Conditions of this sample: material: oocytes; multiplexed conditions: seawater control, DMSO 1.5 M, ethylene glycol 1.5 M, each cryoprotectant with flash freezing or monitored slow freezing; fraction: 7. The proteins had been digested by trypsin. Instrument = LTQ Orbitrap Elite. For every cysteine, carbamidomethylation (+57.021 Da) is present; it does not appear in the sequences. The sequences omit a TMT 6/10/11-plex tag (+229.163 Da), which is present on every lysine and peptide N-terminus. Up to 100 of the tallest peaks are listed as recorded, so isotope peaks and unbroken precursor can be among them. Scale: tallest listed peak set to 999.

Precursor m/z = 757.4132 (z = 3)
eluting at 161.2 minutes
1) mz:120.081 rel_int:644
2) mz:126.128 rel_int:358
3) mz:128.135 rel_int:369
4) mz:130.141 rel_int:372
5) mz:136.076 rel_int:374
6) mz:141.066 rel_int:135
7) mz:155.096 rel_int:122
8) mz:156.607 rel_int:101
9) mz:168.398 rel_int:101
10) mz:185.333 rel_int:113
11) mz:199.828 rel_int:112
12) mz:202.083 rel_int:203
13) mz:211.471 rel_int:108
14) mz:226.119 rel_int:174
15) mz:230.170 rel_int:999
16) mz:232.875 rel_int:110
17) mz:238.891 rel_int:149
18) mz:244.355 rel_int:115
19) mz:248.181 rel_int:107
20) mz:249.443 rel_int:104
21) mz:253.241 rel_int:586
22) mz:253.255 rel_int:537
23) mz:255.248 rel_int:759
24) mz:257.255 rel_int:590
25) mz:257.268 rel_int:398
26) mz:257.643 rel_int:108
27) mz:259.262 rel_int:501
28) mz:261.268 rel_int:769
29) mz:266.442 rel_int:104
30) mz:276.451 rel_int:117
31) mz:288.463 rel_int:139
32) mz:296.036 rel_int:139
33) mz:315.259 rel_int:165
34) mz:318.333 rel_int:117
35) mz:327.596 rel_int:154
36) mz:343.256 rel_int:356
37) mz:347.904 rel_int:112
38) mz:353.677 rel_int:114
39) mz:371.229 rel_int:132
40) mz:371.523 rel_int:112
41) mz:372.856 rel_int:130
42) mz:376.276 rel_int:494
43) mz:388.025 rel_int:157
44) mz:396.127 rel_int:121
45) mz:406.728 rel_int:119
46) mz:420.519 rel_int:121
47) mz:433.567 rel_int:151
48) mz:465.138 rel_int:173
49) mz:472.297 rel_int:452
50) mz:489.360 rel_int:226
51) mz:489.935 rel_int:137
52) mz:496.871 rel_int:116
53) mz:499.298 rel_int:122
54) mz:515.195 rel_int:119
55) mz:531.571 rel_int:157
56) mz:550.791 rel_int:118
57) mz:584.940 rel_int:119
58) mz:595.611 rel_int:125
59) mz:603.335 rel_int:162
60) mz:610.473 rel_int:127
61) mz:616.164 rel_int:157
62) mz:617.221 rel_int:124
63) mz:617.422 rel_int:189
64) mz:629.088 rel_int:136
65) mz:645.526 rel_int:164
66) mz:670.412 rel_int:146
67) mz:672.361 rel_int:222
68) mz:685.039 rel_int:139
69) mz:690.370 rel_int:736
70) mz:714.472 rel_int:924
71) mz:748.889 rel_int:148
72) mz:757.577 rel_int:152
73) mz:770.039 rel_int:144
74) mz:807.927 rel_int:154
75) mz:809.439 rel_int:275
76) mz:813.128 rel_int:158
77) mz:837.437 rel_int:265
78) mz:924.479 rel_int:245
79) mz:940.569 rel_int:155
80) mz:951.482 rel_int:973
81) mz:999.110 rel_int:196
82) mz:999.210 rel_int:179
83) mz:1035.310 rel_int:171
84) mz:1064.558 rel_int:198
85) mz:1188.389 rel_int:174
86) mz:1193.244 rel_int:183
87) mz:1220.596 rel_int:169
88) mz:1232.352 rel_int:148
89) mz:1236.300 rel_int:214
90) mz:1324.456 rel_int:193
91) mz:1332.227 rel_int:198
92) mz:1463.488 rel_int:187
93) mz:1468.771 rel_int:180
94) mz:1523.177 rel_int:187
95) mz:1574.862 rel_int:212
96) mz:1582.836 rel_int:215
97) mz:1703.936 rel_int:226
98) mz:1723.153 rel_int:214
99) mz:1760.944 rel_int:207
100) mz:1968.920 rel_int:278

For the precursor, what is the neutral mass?
2269.218 Da, calculated as (m/z − 1.00728) × 3.

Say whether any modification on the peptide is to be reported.
Nope.

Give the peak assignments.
[(376.276, "y1 +K"), (489.360, "y2 +L"), (617.422, "y3 +Q"), (714.472, "y4 +P"), (343.256, "b1 +I"), (472.297, "b2 +E"), (603.335, "b3 +M"), (690.370, "b4 +S"), (837.437, "b5 +F"), (951.482, "b6 +N"), (1064.558, "b7 +L"), (672.361, "b4-H2O"), (315.259, "a1"), (809.439, "a5"), (120.081, "F immonium"), (136.076, "Y immonium"), (230.170, "cleaved tag"), (126.128, "reporter ion"), (128.135, "reporter ion"), (130.141, "reporter ion")]

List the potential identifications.
IEMSFNLSNYQPQLK (very high)

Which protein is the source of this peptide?
Amine oxidase domain-containing protein (MGAL_10B014199, A0A8B6C8C6), residues 336 to 350.

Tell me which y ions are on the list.
y1, y2, y3 and y4.

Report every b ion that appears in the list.
b1, b2, b3, b4, b5, b6 and b7.